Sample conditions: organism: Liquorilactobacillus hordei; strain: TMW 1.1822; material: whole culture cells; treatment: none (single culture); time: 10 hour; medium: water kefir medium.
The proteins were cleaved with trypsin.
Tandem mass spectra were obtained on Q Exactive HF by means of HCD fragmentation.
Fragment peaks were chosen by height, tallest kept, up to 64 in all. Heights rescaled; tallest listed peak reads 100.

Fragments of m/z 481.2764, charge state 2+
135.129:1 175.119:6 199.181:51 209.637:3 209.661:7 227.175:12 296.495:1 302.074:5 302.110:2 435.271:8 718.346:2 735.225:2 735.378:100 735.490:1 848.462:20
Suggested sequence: IIGNEFIR
Posterior probability: 98%
Elemental formula: C44H72N12O12; Intensity explained: 90%; Cleavages seen: 4 of 7; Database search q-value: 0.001
Ion assignments:
y6+ 735.378
a2+ 199.181
y7+ 848.462
b2+ 227.175
y3+ 435.271
y1+ 175.119
y6-NH3+ 718.346